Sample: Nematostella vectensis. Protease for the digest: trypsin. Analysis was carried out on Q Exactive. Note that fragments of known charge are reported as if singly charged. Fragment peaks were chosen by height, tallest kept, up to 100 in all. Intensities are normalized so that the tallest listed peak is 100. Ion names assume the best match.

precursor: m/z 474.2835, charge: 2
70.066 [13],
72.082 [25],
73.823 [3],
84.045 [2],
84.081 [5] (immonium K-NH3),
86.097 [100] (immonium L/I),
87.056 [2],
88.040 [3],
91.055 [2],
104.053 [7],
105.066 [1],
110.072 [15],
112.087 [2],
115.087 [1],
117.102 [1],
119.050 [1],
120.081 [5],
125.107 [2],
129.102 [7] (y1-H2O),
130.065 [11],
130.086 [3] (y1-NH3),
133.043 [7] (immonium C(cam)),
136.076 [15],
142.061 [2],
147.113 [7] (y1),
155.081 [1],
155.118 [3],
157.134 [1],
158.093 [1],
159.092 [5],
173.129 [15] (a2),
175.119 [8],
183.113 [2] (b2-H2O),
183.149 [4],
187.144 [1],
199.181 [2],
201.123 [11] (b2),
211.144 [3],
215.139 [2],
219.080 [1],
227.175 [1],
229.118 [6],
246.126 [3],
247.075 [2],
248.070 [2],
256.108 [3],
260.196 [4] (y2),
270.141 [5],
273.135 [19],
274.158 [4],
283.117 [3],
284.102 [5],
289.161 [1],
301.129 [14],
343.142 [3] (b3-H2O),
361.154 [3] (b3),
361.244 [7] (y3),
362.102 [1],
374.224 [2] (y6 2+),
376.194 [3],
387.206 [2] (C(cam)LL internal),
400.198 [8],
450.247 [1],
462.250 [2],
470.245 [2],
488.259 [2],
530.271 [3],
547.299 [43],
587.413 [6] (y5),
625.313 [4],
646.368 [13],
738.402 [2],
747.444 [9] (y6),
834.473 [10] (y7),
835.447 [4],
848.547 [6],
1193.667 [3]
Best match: LSC(cam)LLTLK
Conf.: 0.99
Could also be: n/a
Molecular formula: C42H78N10O12S
Monoisotopic mass: 946.5521 Da
Bond coverage: 6 of 7
Source protein: long-chain-fatty-acid--CoA ligase (NEMVEDRAFT_v1g231022, A7SW65)
Protein positions: 464-471
Organism: Nematostella vectensis
Termini: one end was not made by the enzyme
Order taken from the database: none